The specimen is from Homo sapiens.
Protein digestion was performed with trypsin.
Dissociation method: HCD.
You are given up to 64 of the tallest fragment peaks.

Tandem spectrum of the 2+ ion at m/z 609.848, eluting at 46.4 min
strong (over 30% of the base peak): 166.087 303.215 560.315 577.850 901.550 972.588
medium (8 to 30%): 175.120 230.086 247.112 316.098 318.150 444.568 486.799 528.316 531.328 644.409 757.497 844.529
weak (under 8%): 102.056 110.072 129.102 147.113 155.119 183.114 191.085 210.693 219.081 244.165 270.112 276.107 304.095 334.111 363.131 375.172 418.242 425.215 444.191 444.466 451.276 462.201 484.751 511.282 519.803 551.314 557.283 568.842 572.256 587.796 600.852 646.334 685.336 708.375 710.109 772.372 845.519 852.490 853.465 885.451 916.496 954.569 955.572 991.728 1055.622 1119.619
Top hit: VM[Oxidation]AGSLLLDKR
How sure: 99%
Modified residues: oxidation on M2; Intensity explained: 69%; Precursor neutral mass: 1217.681 Da; Order not shown by the fragments: none
Peaks accounted for: y1 = 175.120, b2-64 = 183.114, internal-M[Oxidation]A-28 = 191.085, internal-M[Oxidation]A = 219.081, b2 = 247.112, y2 = 303.215, b3 = 318.150, b4 = 375.172, y3 = 418.242, b5-18 = 444.191, y8^2 = 451.276, b5 = 462.201, y9^2 = 486.799, y10-64^2 = 528.316, y4 = 531.328, y10-18^2 = 551.314, b6-18 = 557.283, y10^2 = 560.315, precursor-64^2 = 577.850, y5 = 644.409, y6 = 757.497, y7 = 844.529, b9-64 = 852.490, y8 = 901.550, y9-18 = 954.569, y9 = 972.588, y10-64 = 1055.622, y10 = 1119.619